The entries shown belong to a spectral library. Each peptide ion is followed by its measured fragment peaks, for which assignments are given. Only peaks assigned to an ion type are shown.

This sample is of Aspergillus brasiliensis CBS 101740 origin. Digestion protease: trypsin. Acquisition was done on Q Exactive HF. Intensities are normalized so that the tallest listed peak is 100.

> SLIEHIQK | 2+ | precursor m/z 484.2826
84.081,25 imm(K-17);
86.097,68 imm(L/I);
110.071,27 imm(H);
129.102,31 y1-18;
130.086,14 y1-17;
147.112,29 y1;
173.128,100 a2;
201.122,20 b2;
251.149,11 int HI;
380.191,15 int IEH;
525.313,12 y4;
654.355,16 y5;
767.441,19 y6
Certainty: 0.95

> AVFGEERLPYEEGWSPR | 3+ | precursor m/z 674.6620
143.118,50 a2;
171.112,19 b2;
175.119,12 y1;
272.171,11 y2;
359.203,7 y3;
602.302,18 y5;
695.342,11 y11^2;
731.342,14 y6;
759.866,10 y12^2;
824.385,10 y13^2;
852.901,45 y14^2;
860.379,11 y7;
926.437,100 y15^2;
1120.489,14 y9
Certainty: 0.99

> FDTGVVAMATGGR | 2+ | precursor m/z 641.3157
120.081,53 imm(F);
143.118,3 int VA-28;
158.093,3 y1-17;
159.076,8 int TG;
171.112,5 int VA;
173.092,4 int AT;
175.119,7 y1;
235.107,12 a2;
240.134,5 int TGV-18;
258.145,18 int TGV;
263.103,26 b2;
289.159,3 y3;
364.150,7 b3;
390.209,8 y4;
403.161,8 b4-18;
421.171,8 b4;
461.247,20 y5;
492.245,7 a5;
502.229,4 b5-18;
520.242,7 b5;
592.288,31 y6;
663.325,69 y7;
762.392,100 y8;
861.461,17 y9;
918.480,22 y10;
1019.531,20 y11;
1134.566,5 y12
Certainty: 0.99

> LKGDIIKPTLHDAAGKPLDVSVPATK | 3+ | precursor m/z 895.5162
226.155,8 int KP;
242.186,9 b2;
248.159,16 y2;
286.138,12 int GDI;
414.234,19 b4;
416.249,100 y4;
527.316,16 b5;
602.349,8 y6;
640.402,15 b6;
666.382,7 b12^2;
701.418,5 y7;
701.894,13 b13^2;
734.896,5 y15^2;
737.418,15 b14^2;
765.929,14 b15^2;
768.491,16 b7;
803.426,8 y16^2;
815.118,8 y24^3;
829.990,28 b16^2;
889.841,8 p-17^3;
959.018,21 y19^2;
1023.071,8 y20^2;
1023.576,17 y20^2+i;
1026.580,59 y10;
1126.653,8 b22-17^2;
1135.147,11 b22^2;
1211.684,9 y12;
1222.174,12 y24^2;
1331.743,6 b12
Certainty: 0.99

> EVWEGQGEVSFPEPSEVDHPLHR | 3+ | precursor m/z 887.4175
201.123,38 a2;
315.128,24 int EGQ;
397.183,26 b3-18;
408.229,15 y3-17;
415.195,21 b3;
516.247,12 a4;
522.314,44 y4;
526.229,10 b4-18;
544.242,11 b4;
593.800,71 y10^2;
649.320,13 y11-18^2;
659.374,73 y5;
706.848,77 y12^2;
774.411,13 y6;
780.386,24 y13^2;
823.898,28 y14^2;
873.445,18 y15^2;
966.468,19 y17^2;
1058.996,33 y19^2;
1186.597,75 y10;
1412.695,100 y12
Certainty: 0.99

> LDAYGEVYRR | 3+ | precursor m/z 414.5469
86.097,70 imm(L/I);
112.087,9 imm(R-17);
136.076,100 imm(Y);
175.118,29 y1;
201.122,7 a2;
229.119,12 b2;
390.209,8 y6^2;
471.742,14 y7^2;
507.262,50 y8^2;
564.773,26 y9^2;
576.321,8 y4-17;
762.394,9 y6-17;
779.419,11 y6
Certainty: 0.99